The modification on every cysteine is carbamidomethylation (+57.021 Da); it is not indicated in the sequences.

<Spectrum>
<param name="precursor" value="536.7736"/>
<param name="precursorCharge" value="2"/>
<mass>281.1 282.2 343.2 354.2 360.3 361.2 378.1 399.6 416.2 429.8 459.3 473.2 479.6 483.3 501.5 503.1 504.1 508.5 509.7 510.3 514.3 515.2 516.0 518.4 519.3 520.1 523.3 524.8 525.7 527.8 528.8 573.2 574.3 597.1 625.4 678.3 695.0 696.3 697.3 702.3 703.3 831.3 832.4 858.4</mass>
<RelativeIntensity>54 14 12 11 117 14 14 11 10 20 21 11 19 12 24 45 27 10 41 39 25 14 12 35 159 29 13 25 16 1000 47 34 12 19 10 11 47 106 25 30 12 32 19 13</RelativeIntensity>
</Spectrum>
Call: QLEENVGQR, probability 0.99
Modified residues: none
Molecular formula: C43H73N15O17
Explained intensity: 63%
Bond coverage: 5 of 8
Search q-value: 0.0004
Order taken from the database: Q1-L2, G7-R9
Fragment annotation:
- y3, 360.3
- y3 M+1, 361.2
- y4, 459.3
- prec-H2O++, 527.8
- y5, 573.2
- y5 M+1, 574.3
- b6-NH3, 696.3
- b6-NH3 M+1, 697.3
- y6, 702.3
- y6 M+1, 703.3
- y7, 831.3
- y7 M+1, 832.4

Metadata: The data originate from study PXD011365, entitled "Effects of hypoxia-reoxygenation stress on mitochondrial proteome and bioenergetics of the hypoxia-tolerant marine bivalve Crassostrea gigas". Sampled organism(s): Magallana gigas. The digestion used trypsin. Fragment tolerance: 0.5 m/z.